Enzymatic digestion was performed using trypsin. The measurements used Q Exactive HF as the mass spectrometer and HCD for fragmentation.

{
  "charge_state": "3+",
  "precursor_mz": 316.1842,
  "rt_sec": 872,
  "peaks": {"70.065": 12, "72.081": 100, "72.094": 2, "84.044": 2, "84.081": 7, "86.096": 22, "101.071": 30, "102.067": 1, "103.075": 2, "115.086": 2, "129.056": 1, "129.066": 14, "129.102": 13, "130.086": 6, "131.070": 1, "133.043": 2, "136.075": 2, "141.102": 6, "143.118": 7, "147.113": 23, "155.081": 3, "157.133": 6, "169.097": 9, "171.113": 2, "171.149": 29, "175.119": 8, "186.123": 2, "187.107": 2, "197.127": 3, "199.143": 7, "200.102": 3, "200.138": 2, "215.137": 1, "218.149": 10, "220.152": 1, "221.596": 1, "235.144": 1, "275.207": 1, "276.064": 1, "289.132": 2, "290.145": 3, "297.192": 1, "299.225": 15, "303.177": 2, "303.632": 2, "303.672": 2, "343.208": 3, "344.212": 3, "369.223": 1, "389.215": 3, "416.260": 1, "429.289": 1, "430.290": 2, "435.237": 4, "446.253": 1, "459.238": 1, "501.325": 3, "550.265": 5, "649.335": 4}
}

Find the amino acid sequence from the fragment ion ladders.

The precursor ion at m/z 316.1842 carries charge 3+, so its neutral mass is 945.531 Da.

The y series is read from the C-terminus and starts from water plus a proton (19.018):
y1 147.113: +128.095 = K
y2 275.207: +128.094 = K
y3 435.237: +160.030 = C(+57.02)
y4 550.265: +115.028 = D
y5 649.335: +99.070 = V
Interval from the last y ion to the full peptide (MH+): 297.20 = a stretch that the mass alone does not identify

Sequence with mass gaps: {297.20}VDC(+57.02)KK.

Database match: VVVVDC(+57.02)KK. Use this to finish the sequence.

VVV accounts for the 297.20 gap (calc. 297.205).
Peptide mass: 945.532 Da (calculated).

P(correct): 0.99
Peak annotations:
Imm-V: 72.081
Imm-K-NH3: 84.081
y1-H2O: 129.102
y1-NH3: 130.086
Imm-C(cam): 133.043
y1: 147.113
a2: 171.149
b2: 199.143
y2: 275.207
int(DC(+57.02)): 276.064
int(C(+57.02)K): 289.132
y3: 435.237
y4: 550.265
y5: 649.335